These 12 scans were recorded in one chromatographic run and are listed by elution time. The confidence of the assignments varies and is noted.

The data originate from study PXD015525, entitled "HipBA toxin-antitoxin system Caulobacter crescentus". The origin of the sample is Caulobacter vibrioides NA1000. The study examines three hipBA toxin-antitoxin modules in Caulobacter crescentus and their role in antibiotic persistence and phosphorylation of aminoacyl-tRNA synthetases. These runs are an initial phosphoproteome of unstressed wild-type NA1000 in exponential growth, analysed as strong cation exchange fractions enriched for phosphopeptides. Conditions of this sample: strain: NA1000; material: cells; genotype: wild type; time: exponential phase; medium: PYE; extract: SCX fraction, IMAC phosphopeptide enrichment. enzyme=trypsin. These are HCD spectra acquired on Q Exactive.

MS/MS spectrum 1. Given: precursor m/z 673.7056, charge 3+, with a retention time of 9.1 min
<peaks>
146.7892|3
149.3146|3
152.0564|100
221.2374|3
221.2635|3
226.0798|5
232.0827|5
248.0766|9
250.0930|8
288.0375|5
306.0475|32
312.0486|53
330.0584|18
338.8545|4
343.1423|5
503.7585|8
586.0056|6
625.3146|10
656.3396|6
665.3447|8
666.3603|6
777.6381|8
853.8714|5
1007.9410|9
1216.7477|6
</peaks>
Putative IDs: no peptide assigned
Observed mass: 2018.095 Da

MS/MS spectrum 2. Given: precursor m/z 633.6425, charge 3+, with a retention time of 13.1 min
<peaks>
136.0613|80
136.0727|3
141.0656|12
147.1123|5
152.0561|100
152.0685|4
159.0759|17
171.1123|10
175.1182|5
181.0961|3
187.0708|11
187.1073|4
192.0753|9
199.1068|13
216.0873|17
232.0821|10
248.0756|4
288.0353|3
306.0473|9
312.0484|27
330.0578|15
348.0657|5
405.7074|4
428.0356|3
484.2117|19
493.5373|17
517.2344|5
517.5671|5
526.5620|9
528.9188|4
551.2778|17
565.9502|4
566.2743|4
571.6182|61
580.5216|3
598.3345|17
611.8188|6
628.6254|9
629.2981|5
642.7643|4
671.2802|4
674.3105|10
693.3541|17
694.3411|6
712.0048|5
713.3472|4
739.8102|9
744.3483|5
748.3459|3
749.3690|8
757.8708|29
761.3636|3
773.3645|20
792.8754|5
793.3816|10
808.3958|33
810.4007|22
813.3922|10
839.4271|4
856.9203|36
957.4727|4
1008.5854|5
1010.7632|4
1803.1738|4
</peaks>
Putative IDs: none found
Observed mass: 1897.906 Da

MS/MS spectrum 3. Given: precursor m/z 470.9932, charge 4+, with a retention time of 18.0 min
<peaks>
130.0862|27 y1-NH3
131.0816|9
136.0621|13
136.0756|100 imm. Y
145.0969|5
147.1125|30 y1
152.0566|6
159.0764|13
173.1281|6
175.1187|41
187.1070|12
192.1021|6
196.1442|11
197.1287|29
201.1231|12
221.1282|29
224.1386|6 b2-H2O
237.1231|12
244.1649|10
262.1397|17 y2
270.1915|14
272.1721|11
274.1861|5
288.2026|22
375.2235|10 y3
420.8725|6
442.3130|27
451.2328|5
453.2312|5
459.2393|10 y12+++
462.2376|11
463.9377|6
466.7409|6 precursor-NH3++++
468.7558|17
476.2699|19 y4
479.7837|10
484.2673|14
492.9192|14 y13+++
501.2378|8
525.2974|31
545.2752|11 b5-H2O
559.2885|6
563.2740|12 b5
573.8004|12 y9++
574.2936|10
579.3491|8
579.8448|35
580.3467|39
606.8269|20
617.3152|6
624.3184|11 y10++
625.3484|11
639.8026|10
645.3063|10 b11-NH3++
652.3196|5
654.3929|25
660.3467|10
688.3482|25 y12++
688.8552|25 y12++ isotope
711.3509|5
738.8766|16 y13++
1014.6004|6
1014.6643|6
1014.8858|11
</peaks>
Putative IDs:
* QLYTGATHRDYVTLDK - 99%
Formula: C83H129N23O27; Protein match: Citrate synthase (CCNA_01983, A0A0H3C985); Position in protein: 410-425; Protein's organism: Caulobacter vibrioides; Observed mass: 1879.944 Da; Order not fixed by the main ion series: Q1-Y3, H8-V12

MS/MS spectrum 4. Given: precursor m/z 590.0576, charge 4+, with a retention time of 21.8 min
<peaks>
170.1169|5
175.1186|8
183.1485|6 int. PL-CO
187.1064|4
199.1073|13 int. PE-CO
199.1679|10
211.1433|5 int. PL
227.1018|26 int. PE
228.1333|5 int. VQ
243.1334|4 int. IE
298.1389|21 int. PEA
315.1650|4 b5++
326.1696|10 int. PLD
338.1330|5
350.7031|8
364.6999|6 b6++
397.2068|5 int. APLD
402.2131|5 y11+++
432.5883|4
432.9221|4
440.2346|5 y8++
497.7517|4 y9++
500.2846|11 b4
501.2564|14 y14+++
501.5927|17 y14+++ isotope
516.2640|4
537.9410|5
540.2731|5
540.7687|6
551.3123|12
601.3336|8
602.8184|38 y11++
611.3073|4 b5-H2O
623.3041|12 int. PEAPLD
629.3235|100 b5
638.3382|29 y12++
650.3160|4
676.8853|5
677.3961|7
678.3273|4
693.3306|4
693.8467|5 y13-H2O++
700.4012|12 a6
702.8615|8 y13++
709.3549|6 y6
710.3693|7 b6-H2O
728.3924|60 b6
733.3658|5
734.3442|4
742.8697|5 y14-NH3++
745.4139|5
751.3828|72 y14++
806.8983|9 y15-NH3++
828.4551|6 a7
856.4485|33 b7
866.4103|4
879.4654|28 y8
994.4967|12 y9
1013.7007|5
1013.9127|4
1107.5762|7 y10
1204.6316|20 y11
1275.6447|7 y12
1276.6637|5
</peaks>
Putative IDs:
* TRIEEVQPEAPLDGLERGGYK - 99%
Formula: C102H165N29O35; Protein match: M61 glycyl aminopeptidase (CCNA_03146, A0A0H3CCH2); Position in protein: 504-524; Protein's organism: Caulobacter vibrioides; Observed mass: 2356.201 Da; Order not fixed by the main ion series: T1-E4, G14-L15, E16-K21

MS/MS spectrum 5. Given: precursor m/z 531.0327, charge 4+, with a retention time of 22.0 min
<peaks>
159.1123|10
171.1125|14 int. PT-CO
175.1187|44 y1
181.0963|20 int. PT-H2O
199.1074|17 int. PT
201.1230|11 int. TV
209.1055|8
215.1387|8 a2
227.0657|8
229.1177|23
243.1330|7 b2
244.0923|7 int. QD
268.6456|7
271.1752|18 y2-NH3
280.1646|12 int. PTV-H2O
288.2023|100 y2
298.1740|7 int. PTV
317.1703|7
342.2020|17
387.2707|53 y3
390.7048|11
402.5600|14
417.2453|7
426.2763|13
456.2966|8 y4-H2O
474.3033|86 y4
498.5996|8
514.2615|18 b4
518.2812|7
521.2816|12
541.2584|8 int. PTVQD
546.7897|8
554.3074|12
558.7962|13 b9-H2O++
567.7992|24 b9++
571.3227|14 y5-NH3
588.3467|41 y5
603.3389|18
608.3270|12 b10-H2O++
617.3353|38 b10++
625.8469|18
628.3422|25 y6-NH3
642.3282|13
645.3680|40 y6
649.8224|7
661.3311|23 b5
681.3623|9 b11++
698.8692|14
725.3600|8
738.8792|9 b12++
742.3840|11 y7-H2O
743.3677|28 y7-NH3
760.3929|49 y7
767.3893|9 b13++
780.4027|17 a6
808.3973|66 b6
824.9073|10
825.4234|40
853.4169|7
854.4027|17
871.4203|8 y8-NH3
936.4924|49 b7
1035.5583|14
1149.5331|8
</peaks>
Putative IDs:
* LERDFFKPTVQDGNSVLR - 99%
Formula: C94H149N27O29; Protein match: 2-oxoglutarate-dependent ethylene/succinate-forming enzyme (CCNA_00200, A0A0H3C4P2); Position in protein: 154-171; Protein's organism: Caulobacter vibrioides; Observed mass: 2120.102 Da; Order not fixed by the main ion series: L1-E2, R3-D4, P8-T9

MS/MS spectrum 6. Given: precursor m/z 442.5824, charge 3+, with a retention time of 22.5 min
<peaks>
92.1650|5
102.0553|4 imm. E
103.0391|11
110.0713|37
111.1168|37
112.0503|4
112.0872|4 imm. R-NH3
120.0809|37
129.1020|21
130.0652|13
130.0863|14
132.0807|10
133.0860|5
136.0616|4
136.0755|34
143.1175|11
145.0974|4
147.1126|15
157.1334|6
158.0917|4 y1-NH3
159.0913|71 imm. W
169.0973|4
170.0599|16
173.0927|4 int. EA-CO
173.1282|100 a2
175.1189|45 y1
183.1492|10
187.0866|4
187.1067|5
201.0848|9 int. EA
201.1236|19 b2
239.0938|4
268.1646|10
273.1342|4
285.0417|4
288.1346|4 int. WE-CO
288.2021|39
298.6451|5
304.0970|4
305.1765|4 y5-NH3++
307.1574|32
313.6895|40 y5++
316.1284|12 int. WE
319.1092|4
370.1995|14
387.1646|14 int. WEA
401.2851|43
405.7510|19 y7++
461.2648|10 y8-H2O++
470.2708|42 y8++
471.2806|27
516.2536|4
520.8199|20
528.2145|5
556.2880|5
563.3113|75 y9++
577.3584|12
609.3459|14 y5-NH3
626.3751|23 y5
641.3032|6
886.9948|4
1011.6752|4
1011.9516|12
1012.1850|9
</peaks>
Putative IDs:
* SLWEALPPTRR - 90%
Formula: C60H96N18O16; Protein match: UDP-N-acetylmuramoyl-tripeptide--D-alanyl-D-alanine ligase (murF, A0A0H3C9K8); Position in protein: 402-412; Protein's organism: Caulobacter vibrioides; Observed mass: 1324.725 Da; Order not fixed by the main ion series: S1-L2, A5-L6, P7-R10

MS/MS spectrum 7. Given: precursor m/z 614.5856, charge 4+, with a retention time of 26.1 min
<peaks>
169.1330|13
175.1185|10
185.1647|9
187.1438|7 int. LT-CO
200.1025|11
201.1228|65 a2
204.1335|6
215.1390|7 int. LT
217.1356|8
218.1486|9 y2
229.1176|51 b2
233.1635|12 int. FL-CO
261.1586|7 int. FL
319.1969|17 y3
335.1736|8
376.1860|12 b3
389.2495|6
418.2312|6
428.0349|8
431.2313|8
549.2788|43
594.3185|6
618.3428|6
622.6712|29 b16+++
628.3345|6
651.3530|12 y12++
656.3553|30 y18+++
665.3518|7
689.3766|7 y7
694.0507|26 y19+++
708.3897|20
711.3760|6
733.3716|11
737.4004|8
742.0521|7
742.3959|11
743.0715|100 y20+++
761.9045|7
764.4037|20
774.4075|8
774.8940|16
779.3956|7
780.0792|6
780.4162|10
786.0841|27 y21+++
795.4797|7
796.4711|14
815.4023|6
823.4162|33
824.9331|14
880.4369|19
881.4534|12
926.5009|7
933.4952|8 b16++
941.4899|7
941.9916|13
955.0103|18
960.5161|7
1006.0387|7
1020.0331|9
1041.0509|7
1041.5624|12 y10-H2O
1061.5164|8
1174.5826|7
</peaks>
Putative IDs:
* VEFLTPPRVDLERVDVVGDTAK - 90%
Formula: C109H179N29O35; Protein match: Tim44-like domain protein (CCNA_03857, A0A0H3CE89); Position in protein: 126-147; Protein's organism: Caulobacter vibrioides; Observed mass: 2454.313 Da; Order not fixed by the main ion series: T5-D10, L11-D15, V17-D19, A21-K22

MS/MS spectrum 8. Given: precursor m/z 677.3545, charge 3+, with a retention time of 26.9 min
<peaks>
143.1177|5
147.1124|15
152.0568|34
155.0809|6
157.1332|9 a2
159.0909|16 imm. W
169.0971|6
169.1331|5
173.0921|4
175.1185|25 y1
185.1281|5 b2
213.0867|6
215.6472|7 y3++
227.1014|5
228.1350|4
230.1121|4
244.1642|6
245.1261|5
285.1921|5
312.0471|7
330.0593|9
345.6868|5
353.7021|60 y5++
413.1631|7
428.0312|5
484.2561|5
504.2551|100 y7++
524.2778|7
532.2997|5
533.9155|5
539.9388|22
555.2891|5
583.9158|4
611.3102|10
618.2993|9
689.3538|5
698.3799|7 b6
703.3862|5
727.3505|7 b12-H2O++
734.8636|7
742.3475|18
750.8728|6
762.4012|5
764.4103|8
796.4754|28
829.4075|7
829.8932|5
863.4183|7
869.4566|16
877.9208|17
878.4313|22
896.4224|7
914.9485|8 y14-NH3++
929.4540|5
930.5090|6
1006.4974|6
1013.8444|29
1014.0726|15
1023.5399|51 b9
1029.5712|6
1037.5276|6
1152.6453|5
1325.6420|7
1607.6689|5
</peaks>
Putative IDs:
* ALLDREIPDWDFERVR - 90%
Formula: C91H140N26O27; Protein match: Alpha-1,2-mannosidase (CCNA_00610, A0A0H3C5V0); Position in protein: 282-297; Protein's organism: Caulobacter vibrioides; Observed mass: 2029.042 Da; Order not fixed by the main ion series: A1-L2, L3-E6, I7-D9, W10-D11, F12-E13, R14-V15

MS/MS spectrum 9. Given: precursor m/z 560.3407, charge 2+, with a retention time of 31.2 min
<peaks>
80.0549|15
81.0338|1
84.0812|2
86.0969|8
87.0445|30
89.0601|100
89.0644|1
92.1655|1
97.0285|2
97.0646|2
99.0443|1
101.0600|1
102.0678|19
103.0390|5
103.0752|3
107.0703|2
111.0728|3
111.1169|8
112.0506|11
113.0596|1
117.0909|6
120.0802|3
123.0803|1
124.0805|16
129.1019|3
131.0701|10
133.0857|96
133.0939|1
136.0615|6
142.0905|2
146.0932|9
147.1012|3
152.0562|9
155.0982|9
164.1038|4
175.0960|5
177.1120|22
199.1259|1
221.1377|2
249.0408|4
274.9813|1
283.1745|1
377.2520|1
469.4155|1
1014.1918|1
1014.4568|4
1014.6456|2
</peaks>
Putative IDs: no confident match
Observed mass: 1118.667 Da

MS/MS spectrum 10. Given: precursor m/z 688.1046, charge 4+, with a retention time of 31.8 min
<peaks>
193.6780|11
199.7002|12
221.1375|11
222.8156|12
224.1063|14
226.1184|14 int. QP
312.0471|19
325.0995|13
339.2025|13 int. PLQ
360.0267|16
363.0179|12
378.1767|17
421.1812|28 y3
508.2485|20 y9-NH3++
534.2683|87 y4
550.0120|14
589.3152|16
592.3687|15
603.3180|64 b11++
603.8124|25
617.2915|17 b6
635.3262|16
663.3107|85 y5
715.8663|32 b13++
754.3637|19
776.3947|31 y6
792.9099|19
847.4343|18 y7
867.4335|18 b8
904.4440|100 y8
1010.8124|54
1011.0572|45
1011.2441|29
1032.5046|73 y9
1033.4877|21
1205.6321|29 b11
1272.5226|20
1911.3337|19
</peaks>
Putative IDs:
* LPGFSDIHPLQPQSTVQGALELMDR - 90%
Formula: C121H193N33O38S; Protein match: Probable glycine dehydrogenase (decarboxylating) subunit 2 (gcvPB, Q9A354); Position in protein: 118-142; Protein's organism: Caulobacter vibrioides; Observed mass: 2748.389 Da; Order not fixed by the main ion series: L1-D6, I7-H8, P9-Q11, P12-Q13, S14-V16, M23-R25

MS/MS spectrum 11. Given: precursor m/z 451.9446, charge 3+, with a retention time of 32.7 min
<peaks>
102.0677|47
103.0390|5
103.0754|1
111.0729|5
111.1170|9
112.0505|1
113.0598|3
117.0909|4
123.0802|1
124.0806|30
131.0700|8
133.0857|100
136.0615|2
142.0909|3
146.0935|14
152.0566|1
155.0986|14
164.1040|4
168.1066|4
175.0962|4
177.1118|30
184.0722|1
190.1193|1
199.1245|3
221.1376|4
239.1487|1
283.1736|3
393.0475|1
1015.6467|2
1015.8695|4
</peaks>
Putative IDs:
* AALPKLSAERLGK - 40%
Observed mass: 1352.812 Da

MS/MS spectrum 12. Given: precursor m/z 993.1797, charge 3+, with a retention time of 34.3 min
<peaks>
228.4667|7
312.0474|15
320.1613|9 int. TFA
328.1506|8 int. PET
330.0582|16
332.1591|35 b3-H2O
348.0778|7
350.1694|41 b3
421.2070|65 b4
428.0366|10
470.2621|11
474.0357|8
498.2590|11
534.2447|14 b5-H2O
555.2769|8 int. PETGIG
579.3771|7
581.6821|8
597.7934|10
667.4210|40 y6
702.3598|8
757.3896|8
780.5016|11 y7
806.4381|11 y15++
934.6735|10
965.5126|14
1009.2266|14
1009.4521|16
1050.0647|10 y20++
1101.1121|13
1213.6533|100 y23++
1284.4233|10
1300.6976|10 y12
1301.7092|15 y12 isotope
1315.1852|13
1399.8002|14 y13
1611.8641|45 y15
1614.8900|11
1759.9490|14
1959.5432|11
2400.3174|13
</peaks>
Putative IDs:
* TTFAMPETGIGLFPDVGGGWYLPRLPGK - 90%
Formula: C140H209N33O37S; Protein match: 3-hydroxyisobutyryl-CoA hydrolase (CCNA_01414, A0A0H3C7V7); Position in protein: 132-159; Protein's organism: Caulobacter vibrioides; Observed mass: 2976.517 Da; Order not fixed by the main ion series: T1-F3, P6-T8, G9-F13, P14-D15, G17-Y21, P23-K28